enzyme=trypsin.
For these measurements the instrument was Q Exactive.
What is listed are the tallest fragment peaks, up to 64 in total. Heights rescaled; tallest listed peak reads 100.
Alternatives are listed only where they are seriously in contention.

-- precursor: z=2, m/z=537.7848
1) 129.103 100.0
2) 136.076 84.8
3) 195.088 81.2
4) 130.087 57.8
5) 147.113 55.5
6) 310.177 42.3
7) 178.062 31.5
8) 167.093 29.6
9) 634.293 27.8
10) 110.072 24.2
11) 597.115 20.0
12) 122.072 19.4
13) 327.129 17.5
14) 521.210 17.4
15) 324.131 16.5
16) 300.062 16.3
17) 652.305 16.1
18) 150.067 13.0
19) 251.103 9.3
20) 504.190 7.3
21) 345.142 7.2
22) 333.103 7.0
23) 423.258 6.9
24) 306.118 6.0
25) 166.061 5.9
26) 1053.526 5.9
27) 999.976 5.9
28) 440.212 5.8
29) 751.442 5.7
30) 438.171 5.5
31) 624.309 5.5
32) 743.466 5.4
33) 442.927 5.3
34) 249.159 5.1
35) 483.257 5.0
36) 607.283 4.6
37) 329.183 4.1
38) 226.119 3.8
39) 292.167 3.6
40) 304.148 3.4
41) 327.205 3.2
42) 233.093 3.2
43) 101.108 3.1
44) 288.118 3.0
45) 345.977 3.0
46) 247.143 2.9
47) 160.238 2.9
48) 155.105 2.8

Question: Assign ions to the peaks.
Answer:
147.113 → y1
310.177 → y2
423.258 → y3
751.442 → y6
195.088 → b2
324.131 → b3
438.171 → b4
652.305 → b6
129.103 → y1-H2O
130.087 → y1-NH3
292.167 → y2-H2O
306.118 → b3-H2O
521.210 → b5-H2O
634.293 → b6-H2O
167.093 → a2
624.309 → a6
327.129 → int(ENT-H2O)
329.183 → int(NTI)
345.142 → int(ENT)
101.108 → immonium K
110.072 → immonium H
136.076 → immonium Y

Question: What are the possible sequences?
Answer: GHENTIIYK (0.99)

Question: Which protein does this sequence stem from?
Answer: UDP-N-acetylmuramyl-tripeptide synthetase (murE, A0AAE6IR27, Treponema phagedenis), residues 531 to 539.

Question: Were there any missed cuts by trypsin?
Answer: The peptide contains none.